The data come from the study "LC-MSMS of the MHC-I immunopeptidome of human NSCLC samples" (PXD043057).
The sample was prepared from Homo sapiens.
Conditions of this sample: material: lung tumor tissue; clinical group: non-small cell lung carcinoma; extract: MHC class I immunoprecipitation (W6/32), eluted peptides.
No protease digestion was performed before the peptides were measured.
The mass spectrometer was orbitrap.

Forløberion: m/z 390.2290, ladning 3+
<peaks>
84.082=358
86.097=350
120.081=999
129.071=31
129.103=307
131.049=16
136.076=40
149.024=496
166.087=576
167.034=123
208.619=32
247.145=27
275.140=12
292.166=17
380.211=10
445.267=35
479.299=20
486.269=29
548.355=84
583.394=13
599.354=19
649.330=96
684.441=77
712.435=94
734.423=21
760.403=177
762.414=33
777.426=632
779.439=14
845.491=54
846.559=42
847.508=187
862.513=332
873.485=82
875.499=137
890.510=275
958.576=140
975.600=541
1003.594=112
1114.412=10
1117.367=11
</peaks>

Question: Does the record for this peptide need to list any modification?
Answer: Modifications to report: none.

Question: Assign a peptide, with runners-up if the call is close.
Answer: KYESIRLLF 99%

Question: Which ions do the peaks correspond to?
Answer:
84.082: immonium K-NH3
86.097: immonium L/I
120.081: immonium F
136.076: immonium Y
166.087: y1
275.140: b2-NH3
292.166: b2
380.211: b6-H2O++
486.269: int. ESIR
548.355: y4
760.403: b6-NH3
777.426: b6
862.513: a7
873.485: b7-NH3
890.510: b7
975.600: a8
1003.594: b8

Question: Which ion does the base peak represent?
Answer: The identity of the m/z 120.081 peak is immonium F: the immonium ion of phenylalanine.